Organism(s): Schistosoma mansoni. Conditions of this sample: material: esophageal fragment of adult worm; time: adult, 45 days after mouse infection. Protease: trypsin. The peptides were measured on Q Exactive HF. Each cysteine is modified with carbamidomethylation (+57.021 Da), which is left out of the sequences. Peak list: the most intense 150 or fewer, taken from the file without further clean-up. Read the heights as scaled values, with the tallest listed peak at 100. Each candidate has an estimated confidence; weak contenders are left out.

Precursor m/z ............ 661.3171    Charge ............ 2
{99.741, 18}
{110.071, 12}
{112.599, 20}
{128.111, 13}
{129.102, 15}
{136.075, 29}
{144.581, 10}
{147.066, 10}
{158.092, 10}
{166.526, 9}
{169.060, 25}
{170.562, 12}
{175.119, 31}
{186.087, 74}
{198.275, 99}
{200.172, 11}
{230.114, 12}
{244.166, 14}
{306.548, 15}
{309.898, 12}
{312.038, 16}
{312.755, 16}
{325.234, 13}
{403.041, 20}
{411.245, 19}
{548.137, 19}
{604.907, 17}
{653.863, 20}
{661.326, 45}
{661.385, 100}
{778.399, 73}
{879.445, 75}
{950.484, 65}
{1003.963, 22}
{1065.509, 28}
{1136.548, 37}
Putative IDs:
1) ANADATGFYHVR (very strong)
Chemical formula: C58H84N18O18 | Precursor error: -1.1 ppm | Intensity explained: 47% | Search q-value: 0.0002 | Protein: Aminopeptidase (A0A3Q0KJ48) | Residues the ladder does not order: A1-N2, G7-Y9, H10-V11
Explained peaks: 110.07 = H immonium; 136.08 = Y immonium; 158.09 = a2; 169.06 = b2-NH3; 175.12 = y1; 186.09 = b2; 230.11 = internal ATG; 411.25 = y3; 778.40 = y6; 879.45 = y7; 950.48 = y8; 1065.51 = y9; 1136.55 = y10